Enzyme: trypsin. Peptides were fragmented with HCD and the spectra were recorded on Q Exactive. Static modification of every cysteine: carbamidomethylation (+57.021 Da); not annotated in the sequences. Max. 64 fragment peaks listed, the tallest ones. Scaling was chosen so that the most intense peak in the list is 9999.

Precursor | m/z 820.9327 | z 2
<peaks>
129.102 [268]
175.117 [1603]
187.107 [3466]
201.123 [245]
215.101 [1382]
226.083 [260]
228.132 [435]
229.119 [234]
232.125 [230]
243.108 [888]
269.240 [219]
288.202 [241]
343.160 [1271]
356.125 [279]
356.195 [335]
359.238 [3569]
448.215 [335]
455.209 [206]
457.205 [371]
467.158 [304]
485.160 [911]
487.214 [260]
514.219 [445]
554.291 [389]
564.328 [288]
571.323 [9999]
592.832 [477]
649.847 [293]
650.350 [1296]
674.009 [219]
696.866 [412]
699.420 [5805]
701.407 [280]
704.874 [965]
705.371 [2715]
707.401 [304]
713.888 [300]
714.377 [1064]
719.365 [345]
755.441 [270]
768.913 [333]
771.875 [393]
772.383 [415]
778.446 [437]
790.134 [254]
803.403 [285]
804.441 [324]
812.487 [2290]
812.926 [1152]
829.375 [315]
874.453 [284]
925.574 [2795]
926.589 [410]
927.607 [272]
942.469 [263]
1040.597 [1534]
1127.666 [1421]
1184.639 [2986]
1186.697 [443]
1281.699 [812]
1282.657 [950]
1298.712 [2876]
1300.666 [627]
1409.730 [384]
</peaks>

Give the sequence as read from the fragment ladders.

Precursor at m/z 820.9327 and 2+, hence neutral mass 1639.851 Da.

The y ladder begins at 19.018 (water plus a proton) and is read from the C-terminus:
y1 175.117: +156.099 = R
y2 288.202: +113.085 = L/I
y3 359.238: +71.036 = A
y5 571.323: +212.085 = a gap that fits D + P (order open)
y6 699.420: +128.097 = K
y7 812.487: +113.067 = L/I
y8 925.574: +113.087 = L/I
y9 1040.597: +115.023 = D
y(n) 1298.712: +258.115 = a stretch that the mass alone does not identify
Step from the final y ion to the whole peptide (MH+): 342.15 = a stretch that the mass alone does not identify

We read the b series from the N-terminus, starting from a proton (1.007):
b2 215.101: +214.094 = a gap that fits D + V (order open)
b3 343.160: +128.059 = Q
b4 457.205: +114.045 = N
b5 514.219: +57.014 = G
b(n) 829.375: +315.156 = a stretch that the mass alone does not identify
b(n) 942.469: +113.094 = L/I

Given the precursor mass, the b ion at 514.219 and the y ion at 1040.597 break bonds that are 87.05 apart: S

Sequence with mass gaps: (214.094 Da)QNGSDLLK(212.085 Da)ALR. Any L could be I.

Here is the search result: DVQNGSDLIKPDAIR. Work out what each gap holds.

214.094 Da is DV, whose residues add up to 214.095.
212.085 Da is PD, whose residues add up to 212.080.
Its calculated mass is 1639.853 Da, and the precursor gives 1639.851.

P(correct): 0.99
Ions assigned:
571.323,y5
699.420,y6
359.238,y3
187.107,a2
1298.712,y12
925.574,y8
705.371,y13-NH3++
812.487,y7
175.117,y1
1040.597,y9
215.101,b2
343.160,b3
704.874,y13-H2O++
243.108,int. QN
1281.699,y12-NH3
592.832,y11++
514.219,b5
228.132,int. VQ
554.291,y5-NH3
1409.730,y13-NH3
457.205,b4
829.375,b8
713.888,y13++
649.847,y12++
564.328,y10++
942.469,b9
201.123,int. DL-CO
288.202,y2
229.119,int. DL